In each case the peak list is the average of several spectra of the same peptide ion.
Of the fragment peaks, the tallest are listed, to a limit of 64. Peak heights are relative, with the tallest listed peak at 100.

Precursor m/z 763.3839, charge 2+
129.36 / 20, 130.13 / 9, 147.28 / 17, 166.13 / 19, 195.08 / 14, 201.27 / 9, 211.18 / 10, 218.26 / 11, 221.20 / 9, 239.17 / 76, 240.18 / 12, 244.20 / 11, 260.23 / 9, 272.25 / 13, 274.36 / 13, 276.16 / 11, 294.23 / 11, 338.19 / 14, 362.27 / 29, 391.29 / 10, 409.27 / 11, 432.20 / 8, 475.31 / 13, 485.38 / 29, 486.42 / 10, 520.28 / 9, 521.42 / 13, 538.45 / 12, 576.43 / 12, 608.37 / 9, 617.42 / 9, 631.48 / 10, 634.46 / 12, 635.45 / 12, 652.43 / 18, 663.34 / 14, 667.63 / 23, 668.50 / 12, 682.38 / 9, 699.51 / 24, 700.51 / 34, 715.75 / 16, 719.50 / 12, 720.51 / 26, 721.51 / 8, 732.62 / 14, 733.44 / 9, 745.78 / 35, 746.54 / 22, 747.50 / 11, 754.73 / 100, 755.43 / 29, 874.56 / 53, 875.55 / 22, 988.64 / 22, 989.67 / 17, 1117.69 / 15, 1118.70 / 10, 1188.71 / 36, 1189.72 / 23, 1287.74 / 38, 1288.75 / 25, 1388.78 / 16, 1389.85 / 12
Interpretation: HTVAENPNSTLGSAK, very strong
Calculated monoisotopic mass: 1524.7532 Da
Residues whose order the peaks leave open: P7-N8, G12-S13
Peak labels: 147.28 [y1] | 211.18 [a2] | 218.26 [y2] | 221.20 [b2-H2O] | 239.17 [b2] | 338.19 [b3] | 362.27 [y4] | 391.29 [b4-H2O] | 409.27 [b4] | 475.31 [y5] | 520.28 [b5-H2O] | 538.45 [b5] | 576.43 [y6] | 634.46 [b6-H2O] | 652.43 [b6] | 663.34 [y7] | 754.73 [precursor-H2O^2] | 874.56 [y9] | 875.55 [y9 13C] | 988.64 [y10] | 989.67 [y10 13C] | 1117.69 [y11] | 1118.70 [y11 13C] | 1188.71 [y12] | 1189.72 [y12 13C] | 1287.74 [y13] | 1288.75 [y13 13C] | 1388.78 [y14] | 1389.85 [y14 13C]

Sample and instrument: The analysed material came from Zea mays. Fragmentation by HCD. Expect fragment mass errors of up to 0.5 m/z.